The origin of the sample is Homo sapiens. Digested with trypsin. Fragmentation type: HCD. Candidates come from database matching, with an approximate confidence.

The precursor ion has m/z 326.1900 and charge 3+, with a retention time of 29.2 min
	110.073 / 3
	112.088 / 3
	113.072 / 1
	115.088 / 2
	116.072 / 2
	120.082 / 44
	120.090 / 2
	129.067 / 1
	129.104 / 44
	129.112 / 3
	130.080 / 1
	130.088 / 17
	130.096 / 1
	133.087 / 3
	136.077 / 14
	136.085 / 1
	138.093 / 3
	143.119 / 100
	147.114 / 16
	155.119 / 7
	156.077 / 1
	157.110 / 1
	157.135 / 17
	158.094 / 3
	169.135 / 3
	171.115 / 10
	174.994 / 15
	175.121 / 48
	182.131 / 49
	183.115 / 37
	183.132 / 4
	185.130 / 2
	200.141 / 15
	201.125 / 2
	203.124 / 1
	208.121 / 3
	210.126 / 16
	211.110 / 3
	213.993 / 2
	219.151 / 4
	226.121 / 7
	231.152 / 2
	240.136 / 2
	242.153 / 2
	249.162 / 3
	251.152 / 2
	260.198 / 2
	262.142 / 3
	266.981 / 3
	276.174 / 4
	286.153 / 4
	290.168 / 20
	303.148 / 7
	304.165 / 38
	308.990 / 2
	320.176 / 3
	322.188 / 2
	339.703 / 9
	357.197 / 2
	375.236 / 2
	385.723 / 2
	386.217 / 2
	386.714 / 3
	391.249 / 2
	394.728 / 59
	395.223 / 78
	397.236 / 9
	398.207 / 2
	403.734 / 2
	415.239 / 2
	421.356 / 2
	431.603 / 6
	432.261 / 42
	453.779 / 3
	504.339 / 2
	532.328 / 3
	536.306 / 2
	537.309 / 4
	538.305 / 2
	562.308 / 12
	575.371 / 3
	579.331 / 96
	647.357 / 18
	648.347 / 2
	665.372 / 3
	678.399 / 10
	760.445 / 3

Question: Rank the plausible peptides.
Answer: GLQVFKER
Confidence: 90%
Other possibilities: n/a

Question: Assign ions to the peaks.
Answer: 143.119 [a2]; 579.331 [y4]; 395.223 [y6-NH3++]; 394.728 [y6-H2O++]; 175.121 [y1]; 120.082 [immonium F]; 432.261 [y3]; 304.165 [y2]; 290.168 [y4++]; 562.308 [y4-NH3]; 678.399 [y5]; 171.115 [b2]; 339.703 [y5++]; 276.174 [internal FK]; 286.153 [y2-H2O]; 208.121 [y3-NH3++]; 158.094 [y1-NH3]; 112.088 [immonium R-NH3]; 403.734 [y6++]; 242.153 [internal LQ]; 157.110 [y1-H2O]

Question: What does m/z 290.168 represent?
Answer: That's y4++ at m/z 290.168, in other words the last 4 residues (FKER), charge 2+.